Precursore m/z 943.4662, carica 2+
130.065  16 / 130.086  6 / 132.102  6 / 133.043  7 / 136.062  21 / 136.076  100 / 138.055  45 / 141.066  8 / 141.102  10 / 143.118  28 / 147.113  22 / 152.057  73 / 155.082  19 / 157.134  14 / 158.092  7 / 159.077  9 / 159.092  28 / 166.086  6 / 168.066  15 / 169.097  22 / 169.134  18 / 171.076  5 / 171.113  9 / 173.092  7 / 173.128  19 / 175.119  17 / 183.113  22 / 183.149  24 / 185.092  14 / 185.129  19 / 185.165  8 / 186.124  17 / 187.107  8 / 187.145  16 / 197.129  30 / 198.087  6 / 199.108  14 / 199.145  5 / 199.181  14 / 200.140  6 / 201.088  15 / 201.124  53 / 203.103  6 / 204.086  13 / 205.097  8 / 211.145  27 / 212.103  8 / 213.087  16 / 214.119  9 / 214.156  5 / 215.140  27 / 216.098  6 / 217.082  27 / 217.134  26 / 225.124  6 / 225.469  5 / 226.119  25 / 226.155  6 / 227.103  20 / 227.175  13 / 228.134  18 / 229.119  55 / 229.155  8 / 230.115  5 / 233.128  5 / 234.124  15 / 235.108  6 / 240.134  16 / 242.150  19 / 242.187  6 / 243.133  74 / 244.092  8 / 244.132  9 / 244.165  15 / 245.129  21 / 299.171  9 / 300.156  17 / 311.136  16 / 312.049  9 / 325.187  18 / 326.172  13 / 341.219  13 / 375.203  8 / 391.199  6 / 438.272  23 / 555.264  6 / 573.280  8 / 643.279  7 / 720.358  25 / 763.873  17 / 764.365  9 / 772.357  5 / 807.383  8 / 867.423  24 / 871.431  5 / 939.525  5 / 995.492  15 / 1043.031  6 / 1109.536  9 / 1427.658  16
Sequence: SELKDFFQNFGNVVEL
Confidence in the match: likely, 80%
Neutral mass: 1884.918 Da
Peaks accounted for:
ion	m/z
y1	132.102
b2	217.082
y2-H2O	243.133
b9^2+	555.264
b5	573.280
b6	720.358
b13^2+	763.873
b7	867.423
b8	995.492
b9	1109.536
b12	1427.658

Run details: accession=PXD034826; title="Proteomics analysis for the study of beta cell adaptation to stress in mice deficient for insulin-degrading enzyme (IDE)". In terms of species, the sample is from Mus musculus. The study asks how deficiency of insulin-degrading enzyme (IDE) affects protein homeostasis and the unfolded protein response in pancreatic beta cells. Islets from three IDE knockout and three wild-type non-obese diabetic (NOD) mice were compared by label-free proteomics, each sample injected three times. Experimental condition: strain: NOD; material: pancreatic islets. Peptides were generated by digestion with trypsin. Source instrument: timsTOF. Fragment peaks have been charge-reduced to 1+ wherever their charge could be determined.